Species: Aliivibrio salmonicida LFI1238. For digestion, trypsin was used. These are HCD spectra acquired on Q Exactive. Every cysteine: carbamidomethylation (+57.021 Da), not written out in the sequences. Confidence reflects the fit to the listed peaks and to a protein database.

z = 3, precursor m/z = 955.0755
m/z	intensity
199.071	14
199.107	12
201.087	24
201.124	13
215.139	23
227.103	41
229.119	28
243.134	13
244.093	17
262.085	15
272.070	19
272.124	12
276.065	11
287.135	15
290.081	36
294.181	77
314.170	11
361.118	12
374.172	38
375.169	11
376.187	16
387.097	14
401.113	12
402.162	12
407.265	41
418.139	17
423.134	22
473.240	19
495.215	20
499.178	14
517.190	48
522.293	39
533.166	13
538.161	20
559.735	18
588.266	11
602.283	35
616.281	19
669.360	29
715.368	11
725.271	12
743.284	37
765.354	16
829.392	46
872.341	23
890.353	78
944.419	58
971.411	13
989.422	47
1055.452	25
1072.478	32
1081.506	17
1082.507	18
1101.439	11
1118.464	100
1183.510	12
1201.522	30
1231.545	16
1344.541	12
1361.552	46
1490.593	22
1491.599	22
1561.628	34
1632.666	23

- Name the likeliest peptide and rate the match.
  TGQDDPEFVEIAAECEQDCFDLFK, very high, 99%

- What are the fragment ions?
  m/z 199.107: internal-PE-CO
m/z 201.087: internal-AE
m/z 201.124: internal-VE-CO
m/z 215.139: internal-EI-CO
m/z 227.103: internal-PE
m/z 229.119: internal-VE
m/z 243.134: internal-EI
m/z 244.093: internal-QD
m/z 262.085: internal-EC-CO
m/z 272.070: internal-EC-H2O
m/z 272.124: internal-AAE
m/z 276.065: internal-DC
m/z 287.135: b3
m/z 290.081: internal-EC
m/z 294.181: y2
m/z 314.170: internal-EIA
m/z 361.118: internal-AEC
m/z 374.172: internal-PEF
m/z 376.187: internal-EFV
m/z 402.162: b4
m/z 407.265: y3
m/z 418.139: internal-CEQ
m/z 423.134: internal-DCF
m/z 473.240: internal-PEFV
m/z 499.178: b5-H2O
m/z 517.190: b5
m/z 522.293: y4
m/z 533.166: internal-CEQD
m/z 538.161: internal-DCFD
m/z 602.283: internal-PEFVE
m/z 669.360: y5
m/z 715.368: internal-PEFVEI
m/z 725.271: b7-H2O
m/z 743.284: b7
m/z 829.392: y6
m/z 872.341: b8-H2O
m/z 890.353: b8
m/z 944.419: y7
m/z 971.411: b9-H2O
m/z 989.422: b9
m/z 1055.452: y8-NH3
m/z 1072.478: y8
m/z 1101.439: b10-NH3
m/z 1118.464: b10
m/z 1183.510: y9-H2O
m/z 1201.522: y9
m/z 1231.545: b11
m/z 1361.552: y10
m/z 1490.593: y11
m/z 1491.599: y11 isotope
m/z 1561.628: y12
m/z 1632.666: y13

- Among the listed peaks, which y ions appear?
  y2, y3, y4, y5, y6, y7, y8, y9, y10, y11, y12 and y13.